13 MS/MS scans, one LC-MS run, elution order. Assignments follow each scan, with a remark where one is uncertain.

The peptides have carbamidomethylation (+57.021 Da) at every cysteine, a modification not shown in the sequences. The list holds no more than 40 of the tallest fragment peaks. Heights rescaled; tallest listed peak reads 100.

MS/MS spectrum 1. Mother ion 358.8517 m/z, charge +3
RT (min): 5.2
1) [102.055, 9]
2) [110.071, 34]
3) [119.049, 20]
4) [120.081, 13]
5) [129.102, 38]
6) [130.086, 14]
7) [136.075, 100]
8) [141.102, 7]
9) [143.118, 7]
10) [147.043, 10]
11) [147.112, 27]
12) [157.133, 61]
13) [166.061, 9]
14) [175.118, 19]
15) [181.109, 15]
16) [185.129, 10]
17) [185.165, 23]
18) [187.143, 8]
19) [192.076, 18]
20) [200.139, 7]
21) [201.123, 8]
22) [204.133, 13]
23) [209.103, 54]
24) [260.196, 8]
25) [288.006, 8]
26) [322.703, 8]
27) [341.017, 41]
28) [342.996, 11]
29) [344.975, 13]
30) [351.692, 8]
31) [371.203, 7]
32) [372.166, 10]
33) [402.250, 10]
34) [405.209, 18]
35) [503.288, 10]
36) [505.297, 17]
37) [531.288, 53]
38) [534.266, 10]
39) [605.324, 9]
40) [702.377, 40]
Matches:
1. YAHPSLSNGK with an M+1 precursor: 0.99
Modifications: none
Formula: C47H72N14O15
Theoretical neutral mass: 1072.5302 Da
Measured neutral mass: 1073.533 Da (M+1 peak)
Order taken from the database: Y1-H3, S5-L6, S7-N8
Fragment matches: 110.071 imm H | 129.102 y1-H2O | 130.086 y1-NH3 | 136.075 imm Y | 147.112 y1 | 204.133 y2 | 351.692 y7 2+ | 372.166 b3 | 405.209 y4 | 605.324 y6 | 702.377 y7

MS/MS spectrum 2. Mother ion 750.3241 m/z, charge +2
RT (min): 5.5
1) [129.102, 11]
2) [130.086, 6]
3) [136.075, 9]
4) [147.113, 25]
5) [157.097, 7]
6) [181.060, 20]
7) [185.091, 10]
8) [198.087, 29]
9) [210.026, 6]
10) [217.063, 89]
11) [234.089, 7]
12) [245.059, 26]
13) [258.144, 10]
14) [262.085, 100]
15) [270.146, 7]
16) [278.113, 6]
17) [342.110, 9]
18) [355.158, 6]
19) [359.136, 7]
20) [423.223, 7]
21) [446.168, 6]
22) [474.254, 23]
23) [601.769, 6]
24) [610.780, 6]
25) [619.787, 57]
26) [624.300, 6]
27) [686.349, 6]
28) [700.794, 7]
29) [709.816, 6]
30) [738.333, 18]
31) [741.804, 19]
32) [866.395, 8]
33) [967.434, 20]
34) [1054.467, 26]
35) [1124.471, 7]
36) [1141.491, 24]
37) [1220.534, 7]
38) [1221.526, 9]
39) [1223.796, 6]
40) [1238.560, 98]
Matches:
1. M(ox)NPSSTQNSNFQ(deam)K: 0.95
Modifications: oxidation on M1 and deamidation on Q12
Formula: C60H94N18O25S
Theoretical neutral mass: 1498.6358 Da
Error: -1.4 ppm
Measured neutral mass: 1498.634 Da
Order taken from the database: M1-N2, S9-N10, F11-Q12
Fragment matches: 129.102 y1-H2O | 130.086 y1-NH3 | 147.113 y1 | 157.097 internal-PS-CO | 185.091 internal-PS | 198.087 b2-CH4SO | 234.089 a2 | 245.059 b2-NH3 | 258.144 y2-H2O | 262.085 b2 | 342.110 b3-NH3 | 359.136 b3 | 423.223 y3 | 446.168 b4 | 610.780 y11-H2O 2+ | 619.787 y11 2+ | 624.300 y5 | 738.333 y6 | 741.804 precursor-NH3 2+ | 866.395 y7 | 967.434 y8 | 1054.467 y9 | 1124.471 y10-NH3 | 1141.491 y10 | 1220.534 y11-H2O | 1221.526 y11-NH3 | 1238.560 y11

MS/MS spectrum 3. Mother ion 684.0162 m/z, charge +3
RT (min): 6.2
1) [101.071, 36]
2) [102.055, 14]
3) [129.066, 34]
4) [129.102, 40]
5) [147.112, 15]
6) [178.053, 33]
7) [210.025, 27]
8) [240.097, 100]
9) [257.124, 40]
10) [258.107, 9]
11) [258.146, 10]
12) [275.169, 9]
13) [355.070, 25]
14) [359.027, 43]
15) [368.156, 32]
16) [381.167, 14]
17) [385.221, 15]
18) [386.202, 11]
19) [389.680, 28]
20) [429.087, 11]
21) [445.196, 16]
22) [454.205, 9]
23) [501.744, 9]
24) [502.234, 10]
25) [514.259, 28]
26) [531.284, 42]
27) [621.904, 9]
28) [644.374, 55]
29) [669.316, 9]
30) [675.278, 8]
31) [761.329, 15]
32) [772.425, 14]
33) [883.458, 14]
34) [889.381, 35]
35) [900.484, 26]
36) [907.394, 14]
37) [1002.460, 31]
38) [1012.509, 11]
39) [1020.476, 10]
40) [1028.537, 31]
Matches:
1. EQQQHQQIQQQIQQQK with an M+2 precursor: 0.99
Modifications: none
Formula: C84H138N30O30
Theoretical neutral mass: 2047.0195 Da
Measured neutral mass: 2049.027 Da (M+2 peak)
Order taken from the database: E1-Q2, Q3-Q7
Fragment matches: 101.071 imm Q | 102.055 a1 | 129.102 y1-H2O | 147.112 y1 | 240.097 b2-H2O | 257.124 internal-QQ | 258.107 b2 | 258.146 y2-NH3 | 275.169 y2 | 368.156 b3-H2O | 381.167 b6-H2O 2+ | 386.202 y3-NH3 | 445.196 b7-H2O 2+ | 454.205 b7 2+ | 501.744 b8-H2O 2+ | 502.234 b8-NH3 2+ | 514.259 y4-NH3 | 531.284 y4 | 644.374 y5 | 761.329 b6-H2O | 772.425 y6 | 883.458 y7-NH3 | 889.381 b7-H2O | 900.484 y7 | 907.394 b7 | 1002.460 b8-H2O | 1020.476 b8 | 1028.537 y8

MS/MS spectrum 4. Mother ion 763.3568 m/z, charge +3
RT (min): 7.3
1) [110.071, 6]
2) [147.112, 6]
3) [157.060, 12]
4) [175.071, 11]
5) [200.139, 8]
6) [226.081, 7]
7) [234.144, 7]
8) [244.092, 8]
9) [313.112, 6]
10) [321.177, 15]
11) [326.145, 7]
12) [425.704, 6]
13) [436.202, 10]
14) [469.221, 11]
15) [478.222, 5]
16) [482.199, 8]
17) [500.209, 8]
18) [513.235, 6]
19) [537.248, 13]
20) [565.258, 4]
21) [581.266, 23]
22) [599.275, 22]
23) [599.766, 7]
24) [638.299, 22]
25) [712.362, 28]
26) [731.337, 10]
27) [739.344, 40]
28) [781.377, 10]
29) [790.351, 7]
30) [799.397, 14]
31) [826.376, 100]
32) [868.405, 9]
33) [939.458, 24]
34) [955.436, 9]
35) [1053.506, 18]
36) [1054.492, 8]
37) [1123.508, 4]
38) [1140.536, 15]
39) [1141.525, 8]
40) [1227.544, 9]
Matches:
1. STHSSVISSSSSSNLSTTTDSSK with an M+1 precursor: 0.99
Modifications: none
Formula: C89H151N27O43
Theoretical neutral mass: 2286.0459 Da
Measured neutral mass: 2287.049 Da (M+1 peak)
Order taken from the database: S1-H3
Fragment matches: 110.071 imm H | 147.112 y1 | 157.060 internal-SS-H2O | 175.071 internal-SS | 234.144 y2 | 321.177 y3 | 326.145 b3 | 436.202 y4 | 478.222 b10-H2O 2+ | 482.199 b5-H2O | 500.209 b5 | 537.248 y5 | 565.258 b12-H2O 2+ | 581.266 b6-H2O | 599.275 b6 | 638.299 y6 | 712.362 b7 | 731.337 b15 2+ | 739.344 y7 | 781.377 b8-H2O | 799.397 b8 | 826.376 y8 | 868.405 b9-H2O | 939.458 y9 | 955.436 b10-H2O | 1053.506 y10 | 1123.508 y11-NH3 | 1140.536 y11

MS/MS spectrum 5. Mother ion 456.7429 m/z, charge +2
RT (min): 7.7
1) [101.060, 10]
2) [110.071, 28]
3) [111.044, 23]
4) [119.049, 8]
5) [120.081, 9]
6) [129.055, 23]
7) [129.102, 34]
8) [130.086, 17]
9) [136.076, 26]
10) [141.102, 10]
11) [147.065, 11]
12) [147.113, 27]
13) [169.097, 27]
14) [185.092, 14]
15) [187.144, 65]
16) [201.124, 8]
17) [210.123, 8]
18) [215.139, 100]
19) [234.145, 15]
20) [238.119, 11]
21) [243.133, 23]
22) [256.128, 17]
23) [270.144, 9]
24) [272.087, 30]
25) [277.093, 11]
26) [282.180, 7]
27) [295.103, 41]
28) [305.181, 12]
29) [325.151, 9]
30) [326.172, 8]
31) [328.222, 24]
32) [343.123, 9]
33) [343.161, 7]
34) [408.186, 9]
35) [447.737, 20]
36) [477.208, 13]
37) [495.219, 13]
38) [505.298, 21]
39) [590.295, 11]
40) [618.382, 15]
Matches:
1. (fo)-EHISIASK: 0.90
Modifications: formylation on the N-terminus
Formula: C39H65N11O14
Theoretical neutral mass: 911.4712 Da
Error: +0.0 ppm
Measured neutral mass: 911.471 Da
Order taken from the database: E1-H2
Fragment matches: 110.071 imm H | 129.102 y1-H2O | 130.086 y1-NH3 | 147.113 y1 | 201.124 y4-NH3 2+ | 234.145 y2 | 277.093 b2-H2O | 295.103 b2 | 305.181 y3 | 408.186 b3 | 447.737 precursor-H2O 2+ | 477.208 b4-H2O | 495.219 b4 | 505.298 y5 | 590.295 b5-H2O | 618.382 y6

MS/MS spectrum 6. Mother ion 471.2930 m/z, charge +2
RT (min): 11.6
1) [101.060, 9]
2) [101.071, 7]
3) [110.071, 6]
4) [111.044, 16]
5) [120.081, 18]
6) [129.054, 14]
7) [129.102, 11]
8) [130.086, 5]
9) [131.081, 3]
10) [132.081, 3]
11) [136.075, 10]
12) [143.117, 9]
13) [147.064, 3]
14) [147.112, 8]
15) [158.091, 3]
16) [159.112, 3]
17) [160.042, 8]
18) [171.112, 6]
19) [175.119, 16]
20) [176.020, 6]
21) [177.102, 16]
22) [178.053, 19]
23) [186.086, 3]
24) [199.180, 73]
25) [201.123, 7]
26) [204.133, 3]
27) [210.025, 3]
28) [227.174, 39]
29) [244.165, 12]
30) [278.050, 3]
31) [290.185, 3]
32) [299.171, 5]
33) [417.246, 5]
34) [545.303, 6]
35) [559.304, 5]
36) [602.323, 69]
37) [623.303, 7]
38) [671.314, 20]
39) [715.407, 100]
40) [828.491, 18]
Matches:
1. ILIGQVE(me)R: 0.90
Modifications: methylation on E7
Formula: C42H76N12O12
Theoretical neutral mass: 940.5706 Da
Error: +0.9 ppm
Measured neutral mass: 940.571 Da
Order taken from the database: V6-E7
Fragment matches: 101.071 imm Q | 143.117 internal-IG-CO | 158.091 y1-NH3 | 171.112 internal-IG | 175.119 y1 | 186.086 internal-GQ | 199.180 a2 | 227.174 b2 | 299.171 internal-IGQ | 417.246 y3 | 545.303 y4 | 602.323 y5 | 715.407 y6 | 828.491 y7

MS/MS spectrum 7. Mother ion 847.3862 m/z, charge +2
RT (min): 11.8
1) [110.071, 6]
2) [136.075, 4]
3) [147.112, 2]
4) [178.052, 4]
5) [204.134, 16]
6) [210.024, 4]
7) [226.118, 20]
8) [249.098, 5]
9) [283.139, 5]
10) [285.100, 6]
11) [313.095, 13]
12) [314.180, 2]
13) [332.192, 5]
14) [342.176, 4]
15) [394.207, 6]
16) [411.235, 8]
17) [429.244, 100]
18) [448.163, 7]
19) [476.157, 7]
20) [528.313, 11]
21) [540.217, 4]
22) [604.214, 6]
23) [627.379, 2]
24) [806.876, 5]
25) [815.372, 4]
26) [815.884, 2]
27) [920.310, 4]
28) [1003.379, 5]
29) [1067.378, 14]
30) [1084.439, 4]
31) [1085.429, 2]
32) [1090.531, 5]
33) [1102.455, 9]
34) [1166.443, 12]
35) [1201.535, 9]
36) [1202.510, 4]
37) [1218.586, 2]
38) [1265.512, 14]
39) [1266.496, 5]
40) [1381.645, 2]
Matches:
1. (fo)-M(ox)HYQSDNFVVPQGK: 0.85
2. something unlisted: 0.15
Modifications: formylation on the N-terminus and oxidation on M1
Formula: C74H108N20O24S
Theoretical neutral mass: 1692.7566 Da
Error: +0.7 ppm
Measured neutral mass: 1692.758 Da
Order taken from the database: M1-H2, S5-N7
Fragment matches: 110.071 imm H | 136.075 imm Y | 147.112 y1 | 204.134 y2 | 226.118 internal-PQ | 249.098 b2-CH4SO | 283.139 internal-PQG | 285.100 a2 | 313.095 b2 | 314.180 y3-H2O | 332.192 y3 | 411.235 y4-H2O | 429.244 y4 | 448.163 a3 | 476.157 b3 | 528.313 y5 | 540.217 b4-CH4SO | 604.214 b4 | 627.379 y6 | 920.310 b7 | 1003.379 b8-CH4SO | 1067.378 b8 | 1090.531 y10 | 1102.455 b9-CH4SO | 1166.443 b9 | 1265.512 b10

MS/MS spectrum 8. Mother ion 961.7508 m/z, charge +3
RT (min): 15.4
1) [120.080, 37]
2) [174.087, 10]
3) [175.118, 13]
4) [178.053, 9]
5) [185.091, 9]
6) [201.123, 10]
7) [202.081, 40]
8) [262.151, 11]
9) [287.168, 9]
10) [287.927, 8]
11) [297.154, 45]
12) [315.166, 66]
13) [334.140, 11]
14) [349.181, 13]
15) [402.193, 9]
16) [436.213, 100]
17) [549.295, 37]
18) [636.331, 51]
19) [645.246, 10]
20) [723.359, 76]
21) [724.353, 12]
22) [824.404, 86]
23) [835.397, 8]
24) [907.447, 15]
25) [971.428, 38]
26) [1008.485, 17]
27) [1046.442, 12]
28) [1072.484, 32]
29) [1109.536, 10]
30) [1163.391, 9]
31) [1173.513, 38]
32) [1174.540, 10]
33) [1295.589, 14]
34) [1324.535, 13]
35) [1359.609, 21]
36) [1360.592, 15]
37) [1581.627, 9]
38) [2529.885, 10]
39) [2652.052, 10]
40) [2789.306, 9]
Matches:
1. NSISTGDWNAENSFGETTM(ox)TSSISSSR with an M+1 precursor: 0.98
Modifications: oxidation on M19
Formula: C116H180N34O50S
Theoretical neutral mass: 2881.2308 Da
Measured neutral mass: 2882.231 Da (M+1 peak)
Order taken from the database: N1-S2, T5-A10, E11-F14, G15-E16
Fragment matches: 120.080 imm F | 174.087 a2 | 175.118 y1 | 201.123 internal-SI | 202.081 b2 | 262.151 y2 | 287.168 a3 | 297.154 b3-H2O | 315.166 b3 | 334.140 internal-FGE | 349.181 y3 | 402.193 b4 | 436.213 y4 | 549.295 y5 | 636.331 y6 | 723.359 y7 | 824.404 y8 | 907.447 y9-CH4SO | 971.428 y9 | 1008.485 y10-CH4SO | 1046.442 b10 | 1072.484 y10 | 1109.536 y11-CH4SO | 1173.513 y11 | 1359.609 y13

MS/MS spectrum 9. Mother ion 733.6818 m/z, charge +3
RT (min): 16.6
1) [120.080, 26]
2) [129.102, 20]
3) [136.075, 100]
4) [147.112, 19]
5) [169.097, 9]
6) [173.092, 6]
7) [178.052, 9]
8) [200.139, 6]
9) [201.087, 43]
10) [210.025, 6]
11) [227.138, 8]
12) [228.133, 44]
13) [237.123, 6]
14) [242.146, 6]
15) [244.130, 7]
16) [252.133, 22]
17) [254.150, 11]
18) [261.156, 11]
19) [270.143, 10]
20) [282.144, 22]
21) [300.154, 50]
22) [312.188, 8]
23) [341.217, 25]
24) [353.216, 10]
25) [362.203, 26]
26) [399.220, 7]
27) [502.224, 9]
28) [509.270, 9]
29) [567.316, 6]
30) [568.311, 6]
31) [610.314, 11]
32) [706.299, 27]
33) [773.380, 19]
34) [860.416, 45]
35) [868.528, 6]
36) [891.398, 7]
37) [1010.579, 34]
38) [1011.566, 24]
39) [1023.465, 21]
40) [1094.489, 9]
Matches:
1. EAVVPATYSADAYSYTFTNK with an M+1 precursor: 0.99
Modifications: none
Formula: C100H144N22O34
Theoretical neutral mass: 2197.0215 Da
Measured neutral mass: 2198.024 Da (M+1 peak)
Order taken from the database: E1-A2, P5-A6, T7-A12
Fragment matches: 120.080 imm F | 129.102 y1-H2O | 136.075 imm Y | 147.112 y1 | 169.097 internal-PA | 173.092 a2 | 201.087 b2 | 244.130 y2-NH3 | 252.133 internal-PAT-H2O | 261.156 y2 | 270.143 internal-PAT | 282.144 b3-H2O | 300.154 b3 | 362.203 y3 | 399.220 b4 | 509.270 y4 | 567.316 b6 | 610.314 y5 | 773.380 y6 | 860.416 y7 | 891.398 y16-H2O 2+ | 1023.465 y8

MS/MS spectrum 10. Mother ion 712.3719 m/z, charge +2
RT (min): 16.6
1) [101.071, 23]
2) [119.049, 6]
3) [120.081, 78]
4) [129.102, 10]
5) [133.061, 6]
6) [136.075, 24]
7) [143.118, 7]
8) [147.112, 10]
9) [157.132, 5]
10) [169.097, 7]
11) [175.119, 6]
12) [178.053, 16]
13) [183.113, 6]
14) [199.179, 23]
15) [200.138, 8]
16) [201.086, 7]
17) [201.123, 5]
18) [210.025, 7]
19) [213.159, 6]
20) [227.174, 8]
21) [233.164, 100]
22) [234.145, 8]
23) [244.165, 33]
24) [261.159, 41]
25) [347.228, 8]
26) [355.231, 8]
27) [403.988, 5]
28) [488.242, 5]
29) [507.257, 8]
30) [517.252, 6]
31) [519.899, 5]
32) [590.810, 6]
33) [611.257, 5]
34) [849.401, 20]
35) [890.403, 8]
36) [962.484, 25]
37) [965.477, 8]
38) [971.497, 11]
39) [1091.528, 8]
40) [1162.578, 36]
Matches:
1. FIAEIDNICLSK with an M+1 precursor: 0.99
Modifications: only the fixed ones
Formula: C63H103N15O20S
Theoretical neutral mass: 1421.7225 Da
Measured neutral mass: 1422.729 Da (M+1 peak)
Order taken from the database: F1-I2, D6-I8
Fragment matches: 120.081 imm F | 129.102 y1-H2O | 147.112 y1 | 183.113 internal-LS-H2O | 201.086 internal-AE | 201.123 internal-LS | 233.164 a2 | 234.145 y2 | 261.159 b2 | 347.228 y3 | 507.257 y4 | 849.401 y7 | 962.484 y8 | 1091.528 y9 | 1162.578 y10

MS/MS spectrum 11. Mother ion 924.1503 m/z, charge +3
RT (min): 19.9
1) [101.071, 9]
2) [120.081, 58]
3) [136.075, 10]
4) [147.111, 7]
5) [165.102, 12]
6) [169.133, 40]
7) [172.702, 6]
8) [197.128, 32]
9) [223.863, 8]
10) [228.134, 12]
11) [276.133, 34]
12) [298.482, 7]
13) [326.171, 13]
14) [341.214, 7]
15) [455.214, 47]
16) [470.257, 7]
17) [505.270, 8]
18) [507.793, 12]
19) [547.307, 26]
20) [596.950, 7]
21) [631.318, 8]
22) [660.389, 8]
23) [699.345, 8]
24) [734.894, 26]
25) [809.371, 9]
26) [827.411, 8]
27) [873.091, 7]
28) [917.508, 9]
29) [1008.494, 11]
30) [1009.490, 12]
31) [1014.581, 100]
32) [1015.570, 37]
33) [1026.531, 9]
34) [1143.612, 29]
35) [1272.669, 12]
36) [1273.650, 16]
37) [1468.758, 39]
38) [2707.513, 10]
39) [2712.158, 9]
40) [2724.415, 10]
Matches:
1. LNIENNQTVFQPVEEPSGLIEGTIK with an M+1 precursor: 0.90
Modifications: none
Formula: C122H197N31O42
Theoretical neutral mass: 2768.4232 Da
Measured neutral mass: 2769.429 Da (M+1 peak)
Order taken from the database: L1-N2, N5-V9, F10-Q11, P12-V13, P16-L19, E21-I24
Fragment matches: 101.071 imm Q | 120.081 imm F | 147.111 y1 | 169.133 internal-PV-CO | 197.128 internal-PV | 228.134 b2 | 276.133 internal-FQ | 326.171 internal-PVE | 341.214 b3 | 455.214 internal-PVEE | 470.257 b4 | 507.793 y10 2+ | 547.307 y5 | 660.389 y6 | 734.894 y14 2+ | 809.371 b7-NH3 | 1008.494 b9-H2O | 1009.490 b9-NH3 | 1014.581 y10 | 1026.531 b9 | 1143.612 y11 | 1272.669 y12

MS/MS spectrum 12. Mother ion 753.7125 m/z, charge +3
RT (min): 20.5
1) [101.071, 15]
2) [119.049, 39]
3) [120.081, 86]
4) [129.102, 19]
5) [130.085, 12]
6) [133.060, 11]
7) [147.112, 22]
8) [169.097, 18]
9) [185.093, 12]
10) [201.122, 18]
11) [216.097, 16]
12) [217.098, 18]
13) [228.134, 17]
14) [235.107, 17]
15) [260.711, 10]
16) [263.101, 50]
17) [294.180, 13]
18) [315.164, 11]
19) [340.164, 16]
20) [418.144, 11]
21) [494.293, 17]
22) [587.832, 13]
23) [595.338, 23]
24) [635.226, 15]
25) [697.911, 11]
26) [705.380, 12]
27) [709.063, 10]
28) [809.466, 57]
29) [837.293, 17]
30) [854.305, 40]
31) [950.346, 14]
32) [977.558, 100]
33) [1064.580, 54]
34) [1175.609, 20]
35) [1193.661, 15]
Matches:
1. FDSSDTNSIVQSPATITSIFK with an M+1 precursor: 0.90
Modifications: none
Formula: C99H156N24O36
Theoretical neutral mass: 2257.1114 Da
Measured neutral mass: 2258.116 Da (M+1 peak)
Order taken from the database: F1-D2, S3-S8, I9-Q11, P13-A14, T15-I16, S18-I19
Fragment matches: 101.071 imm Q | 120.081 imm F | 129.102 y1-H2O | 130.085 y1-NH3 | 147.112 y1 | 169.097 internal-PA | 201.122 internal-SI | 216.097 internal-TN | 228.134 internal-VQ | 235.107 a2 | 263.101 b2 | 294.180 y2 | 315.164 internal-NSI | 494.293 y4 | 587.832 y11-H2O 2+ | 595.338 y5 | 635.226 b6-H2O | 809.466 y7 | 837.293 b8-NH3 | 854.305 b8 | 950.346 b9-NH3 | 977.558 y9 | 1064.580 y10 | 1175.609 y11-NH3

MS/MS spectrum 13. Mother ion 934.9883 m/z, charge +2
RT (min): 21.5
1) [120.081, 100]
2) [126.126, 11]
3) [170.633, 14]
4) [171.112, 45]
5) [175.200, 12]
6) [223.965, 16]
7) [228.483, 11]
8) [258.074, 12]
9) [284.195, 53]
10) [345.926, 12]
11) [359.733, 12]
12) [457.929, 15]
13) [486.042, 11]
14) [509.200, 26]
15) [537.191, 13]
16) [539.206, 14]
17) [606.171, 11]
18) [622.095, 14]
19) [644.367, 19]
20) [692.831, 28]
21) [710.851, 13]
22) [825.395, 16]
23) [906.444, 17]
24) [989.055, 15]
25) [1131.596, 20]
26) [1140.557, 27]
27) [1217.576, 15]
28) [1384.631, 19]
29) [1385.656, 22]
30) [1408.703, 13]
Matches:
1. AVILSPM(ox)SFFDTTPIGR with an M+1 precursor: 0.75
2. something unlisted: 0.25
Measured neutral mass: 1867.962 Da (M+1 peak)
Fragment matches: 120.081 imm F | 171.112 b2 | 284.195 b3 | 644.367 y6 | 692.831 y12 2+ | 906.444 y8 | 1140.557 y10 | 1384.631 y12 | 1408.703 b13-H2O

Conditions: Species listed for the study: Dictyostelium discoideum and Salmonella enterica subsp. enterica serovar Typhimurium str. 14028S. Sample details: fraction: gel slice 1. The digestion used trypsin. The mass spectrometer used was Q Exactive, with HCD as the fragmentation method.